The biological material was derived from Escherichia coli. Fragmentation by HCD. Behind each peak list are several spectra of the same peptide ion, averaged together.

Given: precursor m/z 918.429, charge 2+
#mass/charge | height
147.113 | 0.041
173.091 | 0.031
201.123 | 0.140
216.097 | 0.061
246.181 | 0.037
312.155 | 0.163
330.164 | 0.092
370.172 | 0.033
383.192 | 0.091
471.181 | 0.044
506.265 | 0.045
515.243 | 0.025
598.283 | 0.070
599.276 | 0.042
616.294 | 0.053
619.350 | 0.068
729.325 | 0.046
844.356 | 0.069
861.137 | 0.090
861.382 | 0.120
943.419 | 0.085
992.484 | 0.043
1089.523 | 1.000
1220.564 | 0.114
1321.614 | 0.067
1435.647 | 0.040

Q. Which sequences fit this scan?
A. DLTANTMPGSNDIMEVK
P(correct): 0.99

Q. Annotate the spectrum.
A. 147.11 -> y1+, 173.09 -> int. TA, 201.12 -> a2+, 216.10 -> int. NT, 246.18 -> y2+, 312.16 -> b3-H2O+, 330.16 -> b3+, 383.19 -> b4-H2O+, 471.18 -> int. PGSND, 506.27 -> y4+, 515.24 -> b5+, 598.28 -> b6-H2O+, 599.28 -> b6-NH3+, 616.29 -> b6+, 619.35 -> y5+, 729.33 -> b7-H2O+, 992.48 -> y9+, 1089.52 -> y10+, 1220.56 -> y11+, 1321.61 -> y12+, 1435.65 -> y13+

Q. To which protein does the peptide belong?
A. Putative ABC transporter periplasmic-binding protein YcjN (ycjN, P76042), residues 236 to 252.

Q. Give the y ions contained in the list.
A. y1, y2, y4, y5, y9, y10, y11, y12 and y13.